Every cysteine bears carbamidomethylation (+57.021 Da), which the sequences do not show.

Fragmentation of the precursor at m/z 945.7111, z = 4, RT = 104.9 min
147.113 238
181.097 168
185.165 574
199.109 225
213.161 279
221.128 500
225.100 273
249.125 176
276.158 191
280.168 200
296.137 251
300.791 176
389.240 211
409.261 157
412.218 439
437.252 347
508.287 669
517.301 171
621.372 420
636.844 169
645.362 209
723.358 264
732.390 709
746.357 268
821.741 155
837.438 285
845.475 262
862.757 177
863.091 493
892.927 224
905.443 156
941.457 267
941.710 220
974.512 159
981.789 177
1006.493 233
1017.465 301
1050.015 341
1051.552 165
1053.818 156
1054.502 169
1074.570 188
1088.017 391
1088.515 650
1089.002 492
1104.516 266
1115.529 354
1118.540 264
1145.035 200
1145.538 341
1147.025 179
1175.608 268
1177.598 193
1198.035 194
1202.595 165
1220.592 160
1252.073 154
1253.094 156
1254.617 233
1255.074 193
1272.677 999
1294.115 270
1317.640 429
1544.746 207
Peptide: VISHAISEHVEDAGVHSGDATLMLPTQTISQGAIEK and a calcium ion in place of two protons (+37.947 Da), position not fixed by the fragments - 90%
Source protein: Carbamoyl-phosphate synthase [ammonia], mitochondrial (Cps1, P07756)
Marked peaks: 147.113: y1, 276.158: y2, 389.240: y3, 517.301: y5, 645.362: y6, 732.390: y7, 845.475: y8, 1074.570: y10, 1175.608: y11, 1272.677: y12, 636.844: y12^2, 1006.493: y19^2, 1050.015: y20^2, 1118.540: y21^2, 821.741: y24^3, 981.789: y28^3, 1053.818: y30^3, 213.161: b2, 437.252: b4, 508.287: b5, 621.372: b6, 837.438: b8, 974.512: b9, 1202.595: b11, 1317.640: b12, 723.358: b14^2, 1544.746: b15, 1198.035: b23^2, 1088.515: b31^3, 1294.115: b25-H2O^2, 185.165: a2, 941.457: precursor-NH3^4, 181.097: int PT-H2O, 199.109: int PT, 225.100: int SH, 296.137: int SHA, 941.710: precursor-NH3^4 M+1

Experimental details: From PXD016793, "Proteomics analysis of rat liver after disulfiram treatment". The sample comes from Rattus norvegicus. Recorded for this sample: strain: Sprague-Dawley; material: liver; treatment: none (standard diet alone); dose: 0 mg/kg body weight; medium: standard diet; time: 12 weeks. Peptides were produced with trypsin as the protease. Precursors were fragmented using HCD; instrument: Q Exactive.